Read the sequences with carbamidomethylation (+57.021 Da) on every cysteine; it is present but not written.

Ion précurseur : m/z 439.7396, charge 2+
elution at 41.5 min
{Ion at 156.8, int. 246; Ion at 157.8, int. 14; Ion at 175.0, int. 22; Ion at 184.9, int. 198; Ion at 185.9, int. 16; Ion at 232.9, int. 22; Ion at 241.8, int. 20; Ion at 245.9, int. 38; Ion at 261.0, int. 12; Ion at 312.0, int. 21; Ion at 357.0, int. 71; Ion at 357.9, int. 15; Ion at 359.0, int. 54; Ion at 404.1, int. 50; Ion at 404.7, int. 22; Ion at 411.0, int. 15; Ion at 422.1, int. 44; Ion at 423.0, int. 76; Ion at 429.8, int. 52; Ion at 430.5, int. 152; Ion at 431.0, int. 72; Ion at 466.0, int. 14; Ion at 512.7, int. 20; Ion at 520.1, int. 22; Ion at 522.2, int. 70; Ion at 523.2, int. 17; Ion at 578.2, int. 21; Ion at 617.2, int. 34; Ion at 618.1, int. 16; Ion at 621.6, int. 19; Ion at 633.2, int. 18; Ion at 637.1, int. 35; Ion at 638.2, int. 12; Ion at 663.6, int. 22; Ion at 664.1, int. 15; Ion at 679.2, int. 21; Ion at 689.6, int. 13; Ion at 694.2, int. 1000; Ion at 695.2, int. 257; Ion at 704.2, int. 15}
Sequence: AIGDYLAR
Assignment confidence: 99%
Modified residues: none
Molecular formula: C39H63N11O12
Calculated monoisotopic mass: 877.4658 Da
Observed mass: 877.465 Da
Residues the ladder does not order: none
Peak identities: 175.0 = y1 | 245.9 = y2 | 359.0 = y3 | 522.2 = y4 | 637.1 = y5 | 694.2 = y6 | 404.1 = y7^2+ | 184.9 = b2 | 241.8 = b3 | 357.0 = b4 | 520.1 = b5 | 633.2 = b6 | 704.2 = b7 | 156.8 = y1-H2O or a2 | 430.5 = prec-H2O^2+ | 357.9 = b4 13C | 523.2 = y4 13C | 638.2 = y5 13C | 695.2 = y6 13C

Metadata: The sample analysed here came from Rhizobium cf. leguminosarum. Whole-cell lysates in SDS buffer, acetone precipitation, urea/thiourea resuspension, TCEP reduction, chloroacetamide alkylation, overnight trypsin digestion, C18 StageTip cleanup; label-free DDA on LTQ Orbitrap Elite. Sample details: material: whole cell lysate; treatment: sulfoquinovose. Peptides were generated by digestion with trypsin. MS/MS on LTQ Orbitrap Elite, fragmentation by CID. Expect fragment mass errors of up to 0.5 m/z.